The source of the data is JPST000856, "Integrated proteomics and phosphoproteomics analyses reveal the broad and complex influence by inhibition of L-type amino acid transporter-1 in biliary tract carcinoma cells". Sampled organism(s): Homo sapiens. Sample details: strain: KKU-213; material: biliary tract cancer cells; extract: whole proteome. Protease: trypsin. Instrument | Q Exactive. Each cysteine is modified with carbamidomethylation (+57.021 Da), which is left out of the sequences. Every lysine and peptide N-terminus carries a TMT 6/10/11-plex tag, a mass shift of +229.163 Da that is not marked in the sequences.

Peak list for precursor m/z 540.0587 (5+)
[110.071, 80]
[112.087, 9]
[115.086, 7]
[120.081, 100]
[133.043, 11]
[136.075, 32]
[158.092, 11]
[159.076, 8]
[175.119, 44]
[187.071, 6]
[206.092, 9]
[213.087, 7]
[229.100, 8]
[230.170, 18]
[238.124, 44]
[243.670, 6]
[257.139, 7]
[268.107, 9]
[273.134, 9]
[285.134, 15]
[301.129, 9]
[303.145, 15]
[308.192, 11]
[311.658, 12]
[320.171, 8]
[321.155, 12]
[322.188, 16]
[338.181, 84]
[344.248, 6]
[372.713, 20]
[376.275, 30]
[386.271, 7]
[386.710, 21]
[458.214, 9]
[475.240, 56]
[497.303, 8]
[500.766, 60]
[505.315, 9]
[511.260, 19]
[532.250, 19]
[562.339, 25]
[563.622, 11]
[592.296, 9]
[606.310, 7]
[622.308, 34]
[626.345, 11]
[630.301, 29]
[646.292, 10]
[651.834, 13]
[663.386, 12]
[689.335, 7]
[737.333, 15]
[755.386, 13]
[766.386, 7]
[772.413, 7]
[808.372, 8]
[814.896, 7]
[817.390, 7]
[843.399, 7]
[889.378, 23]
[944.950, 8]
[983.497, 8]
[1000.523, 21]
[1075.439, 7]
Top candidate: RQEEIDYRPDGGAGDADFHYR
P(correct): 99%
Close rivals: none close
Elemental formula: C113[13C]4H171N34[15N]O39; Calculated mass: 2695.2578 Da; Intensity explained: 79%; Cleavages seen: 11 of 20; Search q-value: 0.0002; From protein: Chloride channel CLIC-like protein 1 (CLCC1, Q96S66); Species: Homo sapiens; Neutral mass: 2695.257 Da; Residues the ladder does not order: Q2-E3, I5-D6, Y7-D10, G11-D15
Interpreted peaks:
immonium H 110.071
immonium R-NH3 112.087
immonium F 120.081
immonium Y 136.075
y1-NH3 158.092
int. DA-CO 159.076
y1 175.119
int. DA 187.071
int. PD 213.087
whole tag 230.170
y3^2 238.124
int. FH-CO 257.139
int. HY-CO 273.134
int. FH 285.134
int. HY 301.129
y4-NH3^2 303.145
y4^2 311.658
y2-H2O 320.171
y2-NH3 321.155
b3^2 322.188
y2 338.181
b1 386.271
b4^2 386.710
y3-NH3 458.214
y3 475.240
b2-NH3 497.303
b6^2 500.766
b10^3 511.260
int. DYRP 532.250
y4 622.308
b3-NH3 626.345
b15^3 630.301
b8-NH3^2 651.834
y5 737.333
b4-NH3 755.386
b10^2 766.386
b4 772.413
y6 808.372
b12-NH3^2 814.896
b15^2 944.950
b6-NH3 983.497
b6 1000.523